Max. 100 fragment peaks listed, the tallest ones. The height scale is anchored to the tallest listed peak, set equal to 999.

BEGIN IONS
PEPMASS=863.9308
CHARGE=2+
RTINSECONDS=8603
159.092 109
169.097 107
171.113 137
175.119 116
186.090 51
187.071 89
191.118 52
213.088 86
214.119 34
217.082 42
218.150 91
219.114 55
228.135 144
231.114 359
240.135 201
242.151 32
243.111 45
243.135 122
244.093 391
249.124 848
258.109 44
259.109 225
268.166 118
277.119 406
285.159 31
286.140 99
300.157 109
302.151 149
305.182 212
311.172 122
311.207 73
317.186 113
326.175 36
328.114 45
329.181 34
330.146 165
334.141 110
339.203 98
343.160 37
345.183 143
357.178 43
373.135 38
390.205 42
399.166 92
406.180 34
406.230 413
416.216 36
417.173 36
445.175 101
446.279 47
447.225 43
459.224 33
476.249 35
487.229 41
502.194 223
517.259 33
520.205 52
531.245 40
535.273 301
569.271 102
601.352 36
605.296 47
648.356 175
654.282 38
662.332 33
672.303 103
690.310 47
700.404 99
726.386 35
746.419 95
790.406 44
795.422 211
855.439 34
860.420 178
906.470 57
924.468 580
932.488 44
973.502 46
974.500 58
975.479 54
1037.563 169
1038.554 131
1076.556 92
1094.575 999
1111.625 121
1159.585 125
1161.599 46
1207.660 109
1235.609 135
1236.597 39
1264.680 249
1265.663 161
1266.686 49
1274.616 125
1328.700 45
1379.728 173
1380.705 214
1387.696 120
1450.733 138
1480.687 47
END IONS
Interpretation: EFADGLGIEFLETSAK (confidence 99%)
Chemical formula: C78H119N17O27 | Monoisotopic mass: 1725.8461 Da | Share of listed intensity explained: 58% | Protein: Ypt1-like rab-type small G protein (THAPSDRAFT_22792, B8C362) | Residues: 138-153 | Measured neutral mass: 1725.847 Da | Stretches of unproven order: E1-F2, A3-D4, A15-K16
What each peak is:
- int GL, 171.113
- int AD, 187.071
- int FA-CO, 191.118
- y2, 218.150
- int FA, 219.114
- int GLG, 228.135
- int IE, 243.135
- int ADG, 244.093
- a2, 249.124
- b2-H2O, 259.109
- b2, 277.119
- int DGL, 286.140
- int GIE, 300.157
- y3, 305.182
- b3-H2O, 330.146
- int FAD, 334.141
- int DGLG, 343.160
- int ADGL, 357.178
- int IEF, 390.205
- y4, 406.230
- b4-H2O, 445.175
- int GIEF, 447.225
- b5-H2O, 502.194
- y5-H2O, 517.259
- b5, 520.205
- y5, 535.273
- y6, 648.356
- b7-H2O, 672.303
- b7, 690.310
- y15-H2O++, 790.406
- y7, 795.422
- y8, 924.468
- y10-H2O, 1076.556
- y10, 1094.575
- y11, 1207.660
- y12, 1264.680
- y14, 1450.733

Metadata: The study asks how marine diatoms respond at the proteome level to scarce zinc and cobalt, and identifies two Zn/Co responsive proteins (ZCRP-A and ZCRP-B). In this dataset, Thalassiosira pseudonana cultures grown with added zinc (no cobalt) or with a range of added cobalt (no zinc) were analysed by label-free global proteomics. Conditions of this sample: organism: Thalassiosira pseudonana; strain: CCMP1335; material: whole cells; treatment: cobalt added (no zinc); time: log phase; medium: EDTA-buffered trace metal seawater medium. For digestion, trypsin was used. Instrument | Q Exactive.